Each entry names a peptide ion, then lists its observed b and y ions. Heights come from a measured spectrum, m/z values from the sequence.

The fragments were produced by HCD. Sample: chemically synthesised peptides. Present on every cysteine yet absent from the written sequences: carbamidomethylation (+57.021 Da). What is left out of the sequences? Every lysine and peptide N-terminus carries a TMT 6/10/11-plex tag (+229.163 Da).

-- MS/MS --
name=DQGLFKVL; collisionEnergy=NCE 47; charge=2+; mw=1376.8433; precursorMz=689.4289
Peak m/z	Rel. Int.	ion
231.170	11	y2
345.197	100	b1
473.256	36	b2
530.277	76	b3
574.347	6	b6^2
588.428	15	y3
643.361	56	b4
735.497	11	y4
790.430	22	b5
848.581	2	y5
905.602	4	y6
1033.661	2	y7

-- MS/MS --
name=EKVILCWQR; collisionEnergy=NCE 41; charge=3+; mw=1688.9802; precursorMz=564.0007
Peak m/z	Rel. Int.	ion
175.119	91	y1
303.178	9	y2
358.739	36	b2^2
408.273	64	b3^2
464.815	100	b4^2
489.257	10	y3
521.357	71	b5^2
601.373	45	b6^2
649.287	26	y4
666.395	16	y8^2
694.412	6	b7^2
716.471	8	b2
762.372	40	y5
815.539	12	b3
875.456	27	y6
928.623	8	b4
974.524	21	y7
1041.707	6	b5

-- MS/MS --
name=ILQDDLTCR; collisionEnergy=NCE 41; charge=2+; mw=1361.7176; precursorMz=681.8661
Peak m/z	Rel. Int.	ion
175.119	72	y1
335.150	19	y2
343.254	84	b1
436.197	14	y3
456.338	49	b2
549.281	100	y4
584.397	19	b3
664.308	53	y5
699.424	30	b4
779.335	9	y6
814.451	99	b5
907.394	9	y7
927.535	9	b6
1020.478	25	y8
1028.583	3	b7

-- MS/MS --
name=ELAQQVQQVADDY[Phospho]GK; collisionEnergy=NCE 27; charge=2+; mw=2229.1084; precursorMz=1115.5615
Peak m/z	Rel. Int.	ion
359.213	59	b1
376.276	32	y1
433.297	28	y2
472.297	54	b2
543.334	59	b3
671.393	60	b4
676.327	88	y3
791.354	83	y4
799.451	69	b5
898.520	85	b6
906.381	41	y5
977.418	100	y6
1026.578	55	b7
1154.637	40	b8
1253.705	55	b9
1324.742	24	b10
1332.603	14	y9
1431.672	25	y10
1439.769	31	b11
1554.796	20	b12
1758.826	13	y13
1871.910	8	y14